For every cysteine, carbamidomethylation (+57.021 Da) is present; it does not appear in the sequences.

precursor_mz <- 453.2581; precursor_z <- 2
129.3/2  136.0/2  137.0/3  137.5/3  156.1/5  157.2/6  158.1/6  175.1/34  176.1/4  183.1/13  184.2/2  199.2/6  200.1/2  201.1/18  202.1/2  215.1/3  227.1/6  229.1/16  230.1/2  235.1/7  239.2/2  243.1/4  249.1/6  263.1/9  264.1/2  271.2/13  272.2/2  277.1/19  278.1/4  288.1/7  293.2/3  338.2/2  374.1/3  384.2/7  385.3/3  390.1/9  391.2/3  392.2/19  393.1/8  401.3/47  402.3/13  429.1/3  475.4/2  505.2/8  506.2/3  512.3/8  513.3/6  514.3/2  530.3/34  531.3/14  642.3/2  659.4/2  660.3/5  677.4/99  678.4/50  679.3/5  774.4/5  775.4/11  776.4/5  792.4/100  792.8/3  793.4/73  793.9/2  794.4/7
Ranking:
#1 IDFELIR - 99%
Matched intensity: 66% | Backbone bonds with an ion: 6 of 6 | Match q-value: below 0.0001 | Measured neutral mass: 904.502 Da
Peak labels:
  157.2 y1-H2O+
  175.1 y1+
  201.1 a2+
  229.1 b2+
  271.2 y2-NH3+
  288.1 y2+
  384.2 y3-NH3+
  385.3 y3-NH3+ iso1
  401.3 y3+
  402.3 y3+ iso1
  505.2 b4+
  506.2 b4+ iso1
  512.3 y4-H2O+
  530.3 y4+
  531.3 y4+ iso1
  659.4 y5-H2O+
  660.3 y5-NH3+
  677.4 y5+
  678.4 y5+ iso1
  774.4 y6-H2O+
  775.4 y6-NH3+
  776.4 y6-NH3+ iso1
  792.4 y6+

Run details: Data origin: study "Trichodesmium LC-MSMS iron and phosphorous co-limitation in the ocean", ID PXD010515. The sample under study is from Trichodesmium erythraeum IMS101. The digest was prepared with trypsin. The instrument in this experiment was Orbitrap Fusion. Fragment m/z values are accurate only to about 0.5.